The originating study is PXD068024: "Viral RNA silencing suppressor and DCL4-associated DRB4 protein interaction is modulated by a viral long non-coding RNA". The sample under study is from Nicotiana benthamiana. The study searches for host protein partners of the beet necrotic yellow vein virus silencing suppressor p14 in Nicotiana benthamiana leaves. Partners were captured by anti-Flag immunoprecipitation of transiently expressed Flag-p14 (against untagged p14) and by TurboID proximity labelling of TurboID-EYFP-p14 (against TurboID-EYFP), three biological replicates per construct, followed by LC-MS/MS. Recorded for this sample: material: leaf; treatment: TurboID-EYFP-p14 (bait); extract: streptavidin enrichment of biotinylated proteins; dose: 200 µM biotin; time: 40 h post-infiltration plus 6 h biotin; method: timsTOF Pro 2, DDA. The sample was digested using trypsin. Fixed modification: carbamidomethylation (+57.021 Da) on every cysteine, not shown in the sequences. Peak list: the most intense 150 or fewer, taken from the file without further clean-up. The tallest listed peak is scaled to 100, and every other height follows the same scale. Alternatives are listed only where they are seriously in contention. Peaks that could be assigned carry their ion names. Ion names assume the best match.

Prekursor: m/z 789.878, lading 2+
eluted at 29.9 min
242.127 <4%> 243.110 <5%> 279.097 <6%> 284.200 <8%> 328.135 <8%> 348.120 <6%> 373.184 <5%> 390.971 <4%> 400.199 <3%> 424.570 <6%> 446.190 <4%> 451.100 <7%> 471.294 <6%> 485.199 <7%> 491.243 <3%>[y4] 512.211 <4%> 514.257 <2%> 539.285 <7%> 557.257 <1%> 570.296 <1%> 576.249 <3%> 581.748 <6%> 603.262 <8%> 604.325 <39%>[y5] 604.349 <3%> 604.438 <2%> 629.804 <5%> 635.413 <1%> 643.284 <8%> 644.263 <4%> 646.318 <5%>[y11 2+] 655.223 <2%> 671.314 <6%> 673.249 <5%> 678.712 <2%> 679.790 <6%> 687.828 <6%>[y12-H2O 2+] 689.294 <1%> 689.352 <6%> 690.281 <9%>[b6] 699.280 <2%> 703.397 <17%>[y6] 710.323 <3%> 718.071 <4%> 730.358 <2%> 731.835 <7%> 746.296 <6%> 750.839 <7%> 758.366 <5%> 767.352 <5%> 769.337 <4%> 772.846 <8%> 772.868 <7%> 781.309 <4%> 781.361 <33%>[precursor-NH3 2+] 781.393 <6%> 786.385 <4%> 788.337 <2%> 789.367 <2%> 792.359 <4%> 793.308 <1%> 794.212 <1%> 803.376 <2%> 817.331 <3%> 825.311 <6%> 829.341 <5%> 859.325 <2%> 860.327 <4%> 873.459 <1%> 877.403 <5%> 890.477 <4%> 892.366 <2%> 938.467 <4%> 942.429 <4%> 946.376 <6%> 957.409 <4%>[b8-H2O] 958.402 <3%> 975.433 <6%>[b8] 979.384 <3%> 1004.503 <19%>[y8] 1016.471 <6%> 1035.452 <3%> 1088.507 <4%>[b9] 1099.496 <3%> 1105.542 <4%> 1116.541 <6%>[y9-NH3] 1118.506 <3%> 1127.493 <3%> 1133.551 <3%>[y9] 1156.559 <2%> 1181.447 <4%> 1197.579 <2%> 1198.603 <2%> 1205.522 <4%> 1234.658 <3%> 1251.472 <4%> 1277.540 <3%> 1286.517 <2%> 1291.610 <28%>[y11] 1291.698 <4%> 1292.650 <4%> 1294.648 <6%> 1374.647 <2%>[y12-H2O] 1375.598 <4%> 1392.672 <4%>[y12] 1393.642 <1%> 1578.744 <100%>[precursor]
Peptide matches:
1. WTGTEDWVLNTEK - 0.99
Chemical formula: C71H103N17O24
Calculated mass: 1577.7362 Da
Share of listed intensity explained: 44%
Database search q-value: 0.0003
Residues whose order the peaks leave open: G3-T4, N10-K13